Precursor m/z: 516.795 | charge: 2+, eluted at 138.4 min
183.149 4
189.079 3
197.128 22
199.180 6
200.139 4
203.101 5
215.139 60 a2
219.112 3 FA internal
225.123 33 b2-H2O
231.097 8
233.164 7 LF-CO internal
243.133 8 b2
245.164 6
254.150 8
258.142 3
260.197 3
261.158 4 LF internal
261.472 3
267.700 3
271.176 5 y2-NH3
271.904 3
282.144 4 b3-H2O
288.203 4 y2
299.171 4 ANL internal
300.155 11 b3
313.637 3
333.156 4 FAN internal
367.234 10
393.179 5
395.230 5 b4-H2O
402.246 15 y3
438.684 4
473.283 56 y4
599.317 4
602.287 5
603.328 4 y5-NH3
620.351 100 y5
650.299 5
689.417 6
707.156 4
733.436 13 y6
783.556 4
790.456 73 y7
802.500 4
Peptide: ELGLFANLR
Posterior probability: 0.99
Calculated monoisotopic mass: 1031.5764 Da | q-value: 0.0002 | Organism: Chlorobaculum tepidum

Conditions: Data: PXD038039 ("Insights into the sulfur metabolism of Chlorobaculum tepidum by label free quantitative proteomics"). The sample under study is from Chlorobaculum tepidum TLS. The sample: material: whole cell lysate; time: 40 hours post incubation. The digestion used trypsin. Fragmentation mode: HCD.